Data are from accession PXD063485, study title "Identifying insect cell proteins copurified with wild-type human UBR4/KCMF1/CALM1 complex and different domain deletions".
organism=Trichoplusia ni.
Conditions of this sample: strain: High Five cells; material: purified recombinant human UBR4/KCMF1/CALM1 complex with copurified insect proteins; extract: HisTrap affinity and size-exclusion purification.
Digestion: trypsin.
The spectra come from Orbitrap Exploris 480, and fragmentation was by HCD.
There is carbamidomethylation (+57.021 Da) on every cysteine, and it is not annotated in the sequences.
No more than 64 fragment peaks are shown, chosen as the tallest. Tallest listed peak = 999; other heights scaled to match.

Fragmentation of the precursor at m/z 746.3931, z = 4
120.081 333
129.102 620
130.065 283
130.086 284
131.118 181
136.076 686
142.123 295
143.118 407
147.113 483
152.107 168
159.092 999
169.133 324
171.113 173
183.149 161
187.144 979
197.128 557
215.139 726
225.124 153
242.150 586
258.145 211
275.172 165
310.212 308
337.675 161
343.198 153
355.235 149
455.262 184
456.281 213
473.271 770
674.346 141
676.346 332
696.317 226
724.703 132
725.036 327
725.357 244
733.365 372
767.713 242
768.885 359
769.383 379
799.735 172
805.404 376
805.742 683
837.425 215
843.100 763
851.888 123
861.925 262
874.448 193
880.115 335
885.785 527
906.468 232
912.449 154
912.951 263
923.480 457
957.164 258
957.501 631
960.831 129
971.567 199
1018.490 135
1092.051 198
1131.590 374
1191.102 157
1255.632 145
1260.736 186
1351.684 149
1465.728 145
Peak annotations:
y1: 147.113
y2: 275.172
y4: 473.271
y8: 971.567
y9: 1131.590
y11: 1351.684
y11^2: 676.346
y12: 1465.728
y12^2: 733.365
y13^2: 768.885
y14^2: 861.925
y15^2: 912.449
y19^3: 767.713
y20^3: 805.404
y21^3: 843.100
y22^3: 885.785
y23^3: 923.480
y24^3: 957.164
b2: 215.139
b4: 456.281
b11: 1260.736
b20^3: 799.735
b21^3: 837.425
y1-H2O: 129.102
y1-NH3: 130.086
y2-NH3: 258.145
y4-H2O: 455.262
b2-H2O: 197.128
b3-H2O: 310.212
a2: 187.144
LQ internal: 242.150
TLQ internal: 343.198
LQL internal: 355.235
immonium Y: 136.076
immonium W: 159.092
y13^2 isotope: 769.383
y20^3 isotope: 805.742
y15^2 isotope: 912.951
y24^3 isotope: 957.501
Best candidate: LTLQLLSRYATWANGYCTQRIPTQK (secure, 99%)
Modified residues: only the fixed ones
Theoretical neutral mass: 2981.5545 Da
Error: -3.8 ppm
Bonds covered: 17 of 24
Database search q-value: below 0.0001
From protein: Conserved oligomeric Golgi complex subunit 2 (LOC113498660, A0A7E5W2Q7)
Order taken from the database: S7-A10, G15-Y16, T18-R20, P22-T23